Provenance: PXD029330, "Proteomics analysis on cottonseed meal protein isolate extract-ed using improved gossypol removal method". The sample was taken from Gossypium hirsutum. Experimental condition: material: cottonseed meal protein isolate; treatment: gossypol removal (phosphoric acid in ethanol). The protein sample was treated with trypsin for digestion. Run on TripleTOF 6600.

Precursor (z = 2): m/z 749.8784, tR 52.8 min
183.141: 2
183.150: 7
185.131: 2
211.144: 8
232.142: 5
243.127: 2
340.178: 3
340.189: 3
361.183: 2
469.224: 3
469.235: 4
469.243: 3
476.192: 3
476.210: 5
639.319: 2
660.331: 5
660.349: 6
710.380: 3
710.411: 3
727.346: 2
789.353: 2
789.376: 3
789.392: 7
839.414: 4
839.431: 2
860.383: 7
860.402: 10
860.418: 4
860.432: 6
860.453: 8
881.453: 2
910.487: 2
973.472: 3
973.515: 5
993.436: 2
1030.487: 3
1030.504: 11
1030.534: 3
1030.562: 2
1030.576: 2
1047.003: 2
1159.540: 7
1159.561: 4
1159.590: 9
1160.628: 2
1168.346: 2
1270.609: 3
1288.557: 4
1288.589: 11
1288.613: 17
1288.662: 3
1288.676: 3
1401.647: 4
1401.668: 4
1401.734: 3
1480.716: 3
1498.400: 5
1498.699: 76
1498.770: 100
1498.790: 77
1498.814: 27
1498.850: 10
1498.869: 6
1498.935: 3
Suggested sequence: PLEEGLAEAIDEGR
Confidence: confident
Chemical formula: C63H103N17O25
Error: +7.4 ppm
Residues whose order the peaks leave open: G5-L6, A9-I10, G13-R14
Peak annotations:
- a2, 183.15
- b2, 211.14
- y2, 232.14
- b3, 340.19
- y3, 361.18
- b4, 469.22
- y4, 476.21
- y6, 660.33
- b7, 710.38
- y7, 789.38
- b8, 839.41
- y8, 860.42
- y10, 1030.50
- y11, 1159.56
- y12-H2O, 1270.61
- y12, 1288.61
- y13, 1401.67